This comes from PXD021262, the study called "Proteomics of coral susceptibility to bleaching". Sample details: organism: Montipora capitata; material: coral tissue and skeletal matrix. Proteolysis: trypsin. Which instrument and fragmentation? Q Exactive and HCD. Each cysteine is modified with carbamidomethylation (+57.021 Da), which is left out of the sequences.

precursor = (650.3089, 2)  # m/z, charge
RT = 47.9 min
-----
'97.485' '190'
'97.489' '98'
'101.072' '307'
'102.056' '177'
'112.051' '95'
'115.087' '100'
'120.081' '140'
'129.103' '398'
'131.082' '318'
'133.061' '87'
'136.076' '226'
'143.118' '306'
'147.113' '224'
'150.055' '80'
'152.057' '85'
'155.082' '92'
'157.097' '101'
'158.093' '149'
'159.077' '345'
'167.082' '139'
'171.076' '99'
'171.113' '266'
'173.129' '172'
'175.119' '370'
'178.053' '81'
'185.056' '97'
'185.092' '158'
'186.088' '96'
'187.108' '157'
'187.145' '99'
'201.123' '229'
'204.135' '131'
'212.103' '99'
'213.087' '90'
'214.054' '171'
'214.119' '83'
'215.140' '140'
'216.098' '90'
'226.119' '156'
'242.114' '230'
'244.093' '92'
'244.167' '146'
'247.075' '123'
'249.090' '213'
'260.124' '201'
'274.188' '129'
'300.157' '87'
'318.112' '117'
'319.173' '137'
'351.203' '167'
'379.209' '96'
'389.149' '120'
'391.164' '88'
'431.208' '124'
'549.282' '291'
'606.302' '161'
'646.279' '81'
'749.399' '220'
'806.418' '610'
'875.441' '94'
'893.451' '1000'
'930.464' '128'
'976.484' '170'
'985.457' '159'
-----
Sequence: SATM(+15.99)SGVTTCLR
Match confidence: confident, 99%
PTMs: oxidation on M4; Molecular formula: C50H90N16O20S2; Intensity explained: 38%; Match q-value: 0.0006; Precursor neutral mass: 1298.603 Da
Fragment matches:
-----
'97.485' '190' unassigned
'97.489' '98' unassigned
'101.072' '307' unassigned
'102.056' '177' unassigned
'112.051' '95' unassigned
'115.087' '100' unassigned
'120.081' '140' unassigned
'129.103' '398' unassigned
'131.082' '318' a2
'133.061' '87' unassigned
'136.076' '226' unassigned
'143.118' '306' unassigned
'147.113' '224' unassigned
'150.055' '80' unassigned
'152.057' '85' unassigned
'155.082' '92' unassigned
'157.097' '101' unassigned
'158.093' '149' y1-NH3
'159.077' '345' b2
'167.082' '139' unassigned
'171.076' '99' unassigned
'171.113' '266' unassigned
'173.129' '172' unassigned
'175.119' '370' y1
'178.053' '81' unassigned
'185.056' '97' unassigned
'185.092' '158' unassigned
'186.088' '96' unassigned
'187.108' '157' unassigned
'187.145' '99' unassigned
'201.123' '229' unassigned
'204.135' '131' unassigned
'212.103' '99' unassigned
'213.087' '90' unassigned
'214.054' '171' unassigned
'214.119' '83' unassigned
'215.140' '140' unassigned
'216.098' '90' unassigned
'226.119' '156' unassigned
'242.114' '230' b3-H2O
'244.093' '92' unassigned
'244.167' '146' unassigned
'247.075' '123' unassigned
'249.090' '213' unassigned
'260.124' '201' b3
'274.188' '129' unassigned
'300.157' '87' unassigned
'318.112' '117' unassigned
'319.173' '137' unassigned
'351.203' '167' unassigned
'379.209' '96' unassigned
'389.149' '120' b4-H2O
'391.164' '88' internal M(+15.99)SGV
'431.208' '124' y3-NH3
'549.282' '291' y4
'606.302' '161' unassigned
'646.279' '81' unassigned
'749.399' '220' y6
'806.418' '610' y7
'875.441' '94' y8-H2O
'893.451' '1000' y8
'930.464' '128' unassigned
'976.484' '170' y9-CH4SO
'985.457' '159' unassigned
-----